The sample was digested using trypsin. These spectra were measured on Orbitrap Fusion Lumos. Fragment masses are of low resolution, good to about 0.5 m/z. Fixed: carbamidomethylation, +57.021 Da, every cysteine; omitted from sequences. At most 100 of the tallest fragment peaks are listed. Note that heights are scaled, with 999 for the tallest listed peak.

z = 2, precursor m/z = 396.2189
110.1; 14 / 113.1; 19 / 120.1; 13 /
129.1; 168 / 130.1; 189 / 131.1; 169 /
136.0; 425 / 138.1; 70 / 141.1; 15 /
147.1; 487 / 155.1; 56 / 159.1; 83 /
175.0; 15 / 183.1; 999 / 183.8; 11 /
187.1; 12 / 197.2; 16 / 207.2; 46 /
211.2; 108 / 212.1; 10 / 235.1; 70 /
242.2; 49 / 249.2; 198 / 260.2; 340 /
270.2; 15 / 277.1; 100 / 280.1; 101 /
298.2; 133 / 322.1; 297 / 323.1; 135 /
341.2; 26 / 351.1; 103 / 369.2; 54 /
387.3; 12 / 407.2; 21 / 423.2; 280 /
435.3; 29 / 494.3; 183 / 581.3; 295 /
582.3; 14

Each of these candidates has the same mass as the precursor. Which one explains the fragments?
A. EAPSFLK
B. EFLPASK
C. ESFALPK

Option A. Count the b and y ions that match: 5 for A, 2 for B and 2 for C.

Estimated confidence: 90%
Labelled peaks: y1-18 129.1; y1-17 130.1; y1 147.1; b2-18 183.1; y2-18 242.2; y2 260.2; b3-18 280.1; b3 298.2; y3 407.2; y4 494.3